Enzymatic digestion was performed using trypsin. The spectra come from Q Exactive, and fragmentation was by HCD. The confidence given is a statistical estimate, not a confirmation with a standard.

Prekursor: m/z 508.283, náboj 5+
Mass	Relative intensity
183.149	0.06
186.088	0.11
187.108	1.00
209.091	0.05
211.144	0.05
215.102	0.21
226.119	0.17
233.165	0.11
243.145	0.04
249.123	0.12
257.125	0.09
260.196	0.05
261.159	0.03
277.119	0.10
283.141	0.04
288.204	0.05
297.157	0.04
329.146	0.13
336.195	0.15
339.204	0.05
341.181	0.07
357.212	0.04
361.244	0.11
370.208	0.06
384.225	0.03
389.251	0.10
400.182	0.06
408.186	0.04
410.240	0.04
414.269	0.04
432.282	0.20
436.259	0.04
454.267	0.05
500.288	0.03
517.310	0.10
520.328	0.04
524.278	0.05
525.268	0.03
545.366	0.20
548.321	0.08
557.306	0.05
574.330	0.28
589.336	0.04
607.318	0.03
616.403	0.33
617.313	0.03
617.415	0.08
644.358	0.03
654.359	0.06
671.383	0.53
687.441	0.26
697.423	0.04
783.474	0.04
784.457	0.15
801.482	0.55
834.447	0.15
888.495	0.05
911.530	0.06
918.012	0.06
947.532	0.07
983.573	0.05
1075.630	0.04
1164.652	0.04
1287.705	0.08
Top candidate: IFEANKPLLSHPDKIYPGQTLR, probability 99%
PTMs: none | Calculated monoisotopic mass: 2536.3802 Da | Bonds covered: 11 of 21 | Neutral mass: 2536.379 Da
Annotated peaks:
- 233.165: a2
- 261.159: b2
- 283.141: internal-PGQ
- 288.204: y2
- 336.195: y6 2+
- 341.181: internal-PDK
- 357.212: internal-DKI
- 389.251: y3
- 454.267: internal-PDKI
- 500.288: y4-NH3
- 517.310: y4
- 548.321: internal-PLLSH
- 557.306: y5-NH3
- 574.330: y5
- 644.358: y11 2+
- 654.359: y6-NH3
- 671.383: y6
- 834.447: y7
- 918.012: y16 2+
- 947.532: y8
- 1075.630: y9
- 1287.705: y11